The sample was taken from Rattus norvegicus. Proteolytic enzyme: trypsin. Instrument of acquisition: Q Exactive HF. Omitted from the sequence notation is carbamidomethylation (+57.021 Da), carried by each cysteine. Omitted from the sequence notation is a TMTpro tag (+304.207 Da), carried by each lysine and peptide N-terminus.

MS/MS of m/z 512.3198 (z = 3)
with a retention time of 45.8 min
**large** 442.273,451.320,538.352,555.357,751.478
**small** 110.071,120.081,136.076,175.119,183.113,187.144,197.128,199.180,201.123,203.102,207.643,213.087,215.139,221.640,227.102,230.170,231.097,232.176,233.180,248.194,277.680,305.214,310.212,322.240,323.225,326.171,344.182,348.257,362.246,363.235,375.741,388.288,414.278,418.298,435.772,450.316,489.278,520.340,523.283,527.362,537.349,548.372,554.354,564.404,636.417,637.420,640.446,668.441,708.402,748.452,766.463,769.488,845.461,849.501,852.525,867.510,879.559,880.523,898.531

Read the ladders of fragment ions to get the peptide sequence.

Neutral precursor mass: 1533.938 Da, from m/z 512.3198 at charge 3+.

Here is the y series, read from the C-terminus and starting from water plus a proton (19.018):
y1 451.320: +432.302 = K(+304.21)
y2 538.352: +87.032 = S
y3 637.420: +99.068 = V
y4 766.463: +129.043 = E
y5 867.510: +101.047 = T
Step from the last y ion to MH+: 667.43 = a gap, not read here

b fragments, read from the N-terminus, starting with one proton (1.007):
b1 442.273: +441.266 = H with the terminal +304.21
b2 555.357: +113.084 = L/I
b3 668.441: +113.084 = L/I
b4 769.488: +101.047 = T
b5 898.531: +129.043 = E
Between the last b ion and the whole peptide (MH+ - H2O): 618.40 = a gap, not read here

HLLTEVSK is the matched peptide, and its calculated mass is 1533.938 Da. The masses do not tell L from I, so that choice is not read from the ladders.

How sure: confident, 99%
Fragment matches:
451.32 → y1
538.35 → y2
637.42 → y3
766.46 → y4
867.51 → y5
442.27 → b1
221.64 → b1 2+
555.36 → b2
668.44 → b3
769.49 → b4
898.53 → b5
520.34 → y2-H2O
310.21 → y3-H2O 2+
748.45 → y4-H2O
849.50 → y5-H2O
537.35 → b2-H2O
751.48 → b4-H2O
880.52 → b5-H2O
414.28 → a1
527.36 → a2
640.45 → a3
187.14 → int LT-CO
197.13 → int LT-H2O
203.10 → int TE-CO
213.09 → int TE-H2O
215.14 → int LT
231.10 → int TE
326.17 → int LTE-H2O
344.18 → int LTE
110.07 → Imm-H
305.21 → cleaved tag